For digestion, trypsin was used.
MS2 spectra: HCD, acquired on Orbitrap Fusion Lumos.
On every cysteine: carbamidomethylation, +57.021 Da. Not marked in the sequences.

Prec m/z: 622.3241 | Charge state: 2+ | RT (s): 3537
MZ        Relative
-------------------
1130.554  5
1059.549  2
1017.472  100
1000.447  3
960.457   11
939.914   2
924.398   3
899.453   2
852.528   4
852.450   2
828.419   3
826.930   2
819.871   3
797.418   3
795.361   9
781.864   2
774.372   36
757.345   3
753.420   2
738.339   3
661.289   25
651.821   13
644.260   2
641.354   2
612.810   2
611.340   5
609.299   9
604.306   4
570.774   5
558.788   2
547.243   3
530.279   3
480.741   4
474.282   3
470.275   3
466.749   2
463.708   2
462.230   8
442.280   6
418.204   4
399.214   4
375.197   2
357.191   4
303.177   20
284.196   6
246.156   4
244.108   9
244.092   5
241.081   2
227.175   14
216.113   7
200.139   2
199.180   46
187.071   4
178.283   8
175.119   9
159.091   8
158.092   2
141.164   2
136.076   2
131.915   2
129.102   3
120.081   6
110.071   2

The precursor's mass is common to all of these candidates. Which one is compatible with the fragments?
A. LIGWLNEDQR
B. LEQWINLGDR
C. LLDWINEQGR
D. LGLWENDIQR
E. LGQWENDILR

Candidate A. Matched ions (b and y): 12 for A, 2 for B, 5 for C, 7 for D and 2 for E.

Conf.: confident
Identified fragments:
mz,ion
158.092,y1-NH3
159.091,immonium W
175.119,y1
199.180,a2
216.113,internal GW-CO
227.175,b2
244.092,internal NE
244.108,internal GW
284.196,b3
303.177,y2
357.191,internal IGW
418.204,y3
442.280,a4
470.275,b4
547.243,y4
644.260,y5-NH3
661.289,y5
757.345,y6-NH3
774.372,y6
960.457,y7
1000.447,y8-NH3
1017.472,y8
1130.554,y9